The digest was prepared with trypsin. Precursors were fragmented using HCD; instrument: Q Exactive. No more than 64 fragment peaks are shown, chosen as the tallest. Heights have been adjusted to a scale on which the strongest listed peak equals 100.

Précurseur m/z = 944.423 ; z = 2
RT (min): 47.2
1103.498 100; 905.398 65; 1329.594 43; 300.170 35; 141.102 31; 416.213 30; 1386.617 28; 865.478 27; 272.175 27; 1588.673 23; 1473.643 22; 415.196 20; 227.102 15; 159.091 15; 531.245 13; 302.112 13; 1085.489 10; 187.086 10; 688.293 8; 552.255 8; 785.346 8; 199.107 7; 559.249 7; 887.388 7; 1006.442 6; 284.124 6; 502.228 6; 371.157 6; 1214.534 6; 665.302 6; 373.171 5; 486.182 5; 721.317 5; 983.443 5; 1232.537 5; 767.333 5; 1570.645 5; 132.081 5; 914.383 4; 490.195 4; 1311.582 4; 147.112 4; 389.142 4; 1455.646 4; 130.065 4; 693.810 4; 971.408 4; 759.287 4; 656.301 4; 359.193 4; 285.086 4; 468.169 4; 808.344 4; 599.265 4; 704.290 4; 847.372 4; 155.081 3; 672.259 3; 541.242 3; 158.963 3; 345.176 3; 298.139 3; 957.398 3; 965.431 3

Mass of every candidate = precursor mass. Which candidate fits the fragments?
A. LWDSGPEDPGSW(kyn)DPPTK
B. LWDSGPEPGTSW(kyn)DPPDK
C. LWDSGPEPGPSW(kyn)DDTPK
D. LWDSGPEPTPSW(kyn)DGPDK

Answer D: LWDSGPEPTPSW(kyn)DGPDK. Matched b and y ion counts: 16 for A, 18 for B, 17 for C and 24 for D.

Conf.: 90%
Peaks accounted for: 147.112 y1, 155.081 internal GP, 159.091 imm W, 199.107 internal PT, 227.102 internal PE, 272.175 a2, 284.124 internal GPE, 300.170 b2, 302.112 internal WD, 359.193 y3, 371.157 internal SGPE, 389.142 internal WDS, 415.196 b3, 416.213 y4, 490.195 internal PSW(kyn)D, 502.228 b4, 531.245 y5, 541.242 b5-H2O, 552.255 y10++, 559.249 b5, 656.301 b6, 665.302 y12++, 688.293 internal PTPSW(kyn)D, 693.810 y13++, 704.290 y6-NH3, 721.317 y6, 767.333 b7-H2O, 785.346 b7, 808.344 y7, 887.388 y8-H2O, 905.398 y8, 965.431 b9-H2O, 983.443 b9, 1006.442 y9, 1085.489 y10-H2O, 1103.498 y10, 1214.534 y11-H2O, 1232.537 y11, 1311.582 y12-H2O, 1329.594 y12, 1386.617 y13, 1455.646 y14-H2O, 1473.643 y14, 1570.645 y15-H2O, 1588.673 y15